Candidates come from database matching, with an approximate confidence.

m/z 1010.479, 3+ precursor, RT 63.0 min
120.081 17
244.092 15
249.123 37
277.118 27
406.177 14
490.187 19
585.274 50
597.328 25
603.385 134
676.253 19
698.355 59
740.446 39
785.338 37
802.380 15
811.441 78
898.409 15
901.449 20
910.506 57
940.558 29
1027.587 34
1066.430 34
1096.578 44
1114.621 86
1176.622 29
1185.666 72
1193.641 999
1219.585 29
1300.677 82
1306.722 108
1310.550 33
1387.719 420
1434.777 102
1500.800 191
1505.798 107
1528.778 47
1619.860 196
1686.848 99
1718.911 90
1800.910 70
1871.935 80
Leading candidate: EFFSSDSGSDVANWLSDASSSLHPLFVK (90%)
Explained intensity: 36% | Bond coverage: 12 of 27 | Protein match: MI domain-containing protein (PPAR00522_LOCUS18291, A0A7S0VHJ9) | Residues: 479-506 | Neutral mass: 3028.415 Da | Residues the ladder does not order: E1-F2, F3-V11, N13-W14, S21-L22, P24-K28
Peak identities: [(603.39, "y5"), (740.45, "y6"), (940.56, "y8"), (1027.59, "y9"), (1114.62, "y10"), (1185.67, "y11"), (1300.68, "y12"), (1387.72, "y13"), (1500.80, "y14"), (1800.91, "y16"), (1871.94, "y17"), (277.12, "b2"), (406.18, "b3-H2O"), (249.12, "a2"), (120.08, "imm F")]

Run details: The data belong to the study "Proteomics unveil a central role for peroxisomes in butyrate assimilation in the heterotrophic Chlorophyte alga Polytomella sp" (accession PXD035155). The biological source of the sample is Polytomella sp. SAG 198.80. Experimental condition: strain: SAG 198.80; material: cells; medium: HBP medium with butyrate (1 gC/L); time: exponential growth phase. Proteolysis was carried out with trypsin. Spectrometer: Q Exactive HF.